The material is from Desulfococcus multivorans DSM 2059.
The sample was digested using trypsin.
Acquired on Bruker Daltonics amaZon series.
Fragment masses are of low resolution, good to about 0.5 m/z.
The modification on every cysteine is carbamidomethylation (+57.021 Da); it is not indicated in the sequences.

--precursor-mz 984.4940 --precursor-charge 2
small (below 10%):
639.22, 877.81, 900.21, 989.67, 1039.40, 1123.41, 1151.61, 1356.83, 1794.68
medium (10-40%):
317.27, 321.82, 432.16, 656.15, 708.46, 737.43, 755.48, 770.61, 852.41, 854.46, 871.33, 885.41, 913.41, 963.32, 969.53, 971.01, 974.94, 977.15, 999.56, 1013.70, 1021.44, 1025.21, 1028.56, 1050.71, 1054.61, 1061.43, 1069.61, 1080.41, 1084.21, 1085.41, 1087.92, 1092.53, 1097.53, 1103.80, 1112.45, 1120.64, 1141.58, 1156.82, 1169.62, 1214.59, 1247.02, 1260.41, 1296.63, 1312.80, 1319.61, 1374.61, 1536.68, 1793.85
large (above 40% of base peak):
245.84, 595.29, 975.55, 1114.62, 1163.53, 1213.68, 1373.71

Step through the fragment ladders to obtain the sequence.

The precursor appears at m/z 984.4940 with charge 2+; its neutral mass is 1966.973 Da.

y series, C-terminal residue first, counted from water plus a proton (19.018):
y? 317.27: +298.25 = an open gap
y? 432.16: +114.89 = D
y? 595.29: +163.13 = Y
y? 708.46: +113.17 = L/I
y? 871.33: +162.87 = Y
y? 999.56: +128.23 = K/Q
y? 1114.62: +115.06 = D
y? 1213.68: +99.06 = V
y? 1312.80: +99.12 = V
Final y -> MH+: 655.18 = an open gap

b series | from N-terminus | start H+ (1.007):
b? 656.15: +655.14 = an open gap
b? 755.48: +99.33 = V
b? 854.46: +98.98 = V
b? 969.53: +115.07 = D
b? 1097.53: +128.00 = K/Q
b? 1260.41: +162.88 = Y
b? 1373.71: +113.30 = L/I
b? 1536.68: +162.97 = Y
b? 1793.85: +257.17 = a gap that fits A + W, or C(+57.02) + P, or E + K/Q, or R + T (order open)
(MH+ - H2O) less the final b ion: 156.12 = R

Across the two ladders, b 1793.85 to the complement of y 317.27: 142.13 = perhaps A + A

From these steps alone: {655.14}VVD(K/Q)YLYD{142.13}R. Read L as L or I.

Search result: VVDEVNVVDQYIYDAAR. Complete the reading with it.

VVDEVN accounts for the 655.14 gap (calc. 655.318).
AA accounts for the 142.13 gap (calc. 142.074).
Total: 1966.964 Da calculated, 1966.973 Da from the precursor.

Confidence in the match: firm, 99%
Ion assignments: 317.27: y3; 432.16: y4; 595.29: y5; 639.22: b6-NH3; 656.15: b6; 708.46: y6; 737.43: b7-H2O; 755.48: b7; 854.46: b8; 871.33: y7; 885.41: y15++; 969.53: b9; 975.55: parent-H2O++; 999.56: y8; 1069.61: a10; 1080.41: b10-NH3; 1097.53: b10; 1114.62: y9; 1213.68: y10; 1214.59: y10 13C; 1260.41: b11; 1312.80: y11; 1356.83: b12-NH3; 1373.71: b12; 1374.61: b12 13C; 1536.68: b13; 1793.85: b16; 1794.68: b16 13C